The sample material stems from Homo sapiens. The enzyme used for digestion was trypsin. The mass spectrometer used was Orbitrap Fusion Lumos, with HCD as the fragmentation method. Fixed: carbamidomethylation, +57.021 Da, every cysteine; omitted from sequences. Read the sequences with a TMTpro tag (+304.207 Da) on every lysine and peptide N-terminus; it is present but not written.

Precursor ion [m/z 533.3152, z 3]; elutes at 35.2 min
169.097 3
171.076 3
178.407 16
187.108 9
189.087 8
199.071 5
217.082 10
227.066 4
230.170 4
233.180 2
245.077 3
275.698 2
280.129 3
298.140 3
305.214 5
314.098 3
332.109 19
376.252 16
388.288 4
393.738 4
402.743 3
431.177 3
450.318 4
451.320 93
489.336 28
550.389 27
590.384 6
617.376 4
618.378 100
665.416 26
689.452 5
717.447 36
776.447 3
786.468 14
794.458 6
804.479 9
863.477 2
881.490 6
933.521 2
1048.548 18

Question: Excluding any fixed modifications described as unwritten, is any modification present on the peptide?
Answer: No.

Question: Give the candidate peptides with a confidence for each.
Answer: ALEVSEDVK
Estimated confidence: almost certain, 99%

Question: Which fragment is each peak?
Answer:
mz,ion
169.097,internal VS-18
187.108,internal VS
189.087,internal SE-28
199.071,internal SE-18
217.082,internal SE
227.066,internal ED-18
245.077,internal ED
275.698,y_2^2
305.214,whole tag
314.098,internal SED-18
332.109,internal SED
376.252,b_1
431.177,internal VSED
451.320,y_1
489.336,b_2
550.389,y_2
590.384,a_3
618.378,b_3
665.416,y_3
689.452,a_4
717.447,b_4
776.447,y_4-18
786.468,b_5-18
794.458,y_4
804.479,b_5
863.477,y_5-18
881.490,y_5
933.521,b_6
1048.548,b_7

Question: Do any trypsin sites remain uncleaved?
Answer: Count: 0.

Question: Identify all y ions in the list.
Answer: y1, y2, y3, y4 and y5.

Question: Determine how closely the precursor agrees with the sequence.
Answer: Computed m/z 533.3146, giving +1.1 ppm error.

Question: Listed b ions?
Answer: b1, b2, b3, b4, b5, b6 and b7.